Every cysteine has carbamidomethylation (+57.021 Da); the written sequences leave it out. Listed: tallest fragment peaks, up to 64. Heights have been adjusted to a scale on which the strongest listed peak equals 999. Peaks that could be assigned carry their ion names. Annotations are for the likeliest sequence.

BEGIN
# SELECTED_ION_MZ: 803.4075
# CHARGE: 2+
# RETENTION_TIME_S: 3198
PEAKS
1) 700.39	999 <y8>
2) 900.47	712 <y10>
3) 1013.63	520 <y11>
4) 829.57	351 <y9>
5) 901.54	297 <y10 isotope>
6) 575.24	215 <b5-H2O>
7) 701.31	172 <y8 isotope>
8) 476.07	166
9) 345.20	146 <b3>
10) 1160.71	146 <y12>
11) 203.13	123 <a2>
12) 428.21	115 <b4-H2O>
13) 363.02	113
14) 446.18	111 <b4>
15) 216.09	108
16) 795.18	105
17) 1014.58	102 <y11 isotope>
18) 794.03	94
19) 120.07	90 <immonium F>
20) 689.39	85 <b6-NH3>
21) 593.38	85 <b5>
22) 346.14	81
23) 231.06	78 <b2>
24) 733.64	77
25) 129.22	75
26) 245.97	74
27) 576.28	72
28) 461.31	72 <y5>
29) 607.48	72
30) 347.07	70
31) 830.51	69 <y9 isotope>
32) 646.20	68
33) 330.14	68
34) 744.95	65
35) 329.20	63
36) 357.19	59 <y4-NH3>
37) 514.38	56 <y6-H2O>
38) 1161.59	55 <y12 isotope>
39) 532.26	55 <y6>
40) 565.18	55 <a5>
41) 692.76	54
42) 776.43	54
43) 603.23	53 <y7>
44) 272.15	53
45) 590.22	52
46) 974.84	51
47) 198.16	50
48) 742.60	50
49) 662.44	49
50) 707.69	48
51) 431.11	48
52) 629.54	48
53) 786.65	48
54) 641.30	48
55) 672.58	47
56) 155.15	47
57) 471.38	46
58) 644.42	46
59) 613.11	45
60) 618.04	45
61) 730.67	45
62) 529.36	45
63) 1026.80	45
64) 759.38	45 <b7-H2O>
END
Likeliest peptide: VMNTFIAEPAASGAAR - 0.99
Chemical formula: C69H112N20O22S | Cleavages seen: 10 of 15 | Order taken from the database: V1-M2, S12-R16

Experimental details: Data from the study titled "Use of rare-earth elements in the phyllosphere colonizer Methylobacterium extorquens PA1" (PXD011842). Organism(s): Methylorubrum extorquens PA1. Recorded for this sample: strain: PA1; material: bacterial cells; setting: in planta (Arabidopsis thaliana phyllosphere). Protease used: trypsin. The spectra come from Orbitrap Fusion, and fragmentation was by HCD. Low-resolution MS/MS; allow 0.5 m/z on fragment masses.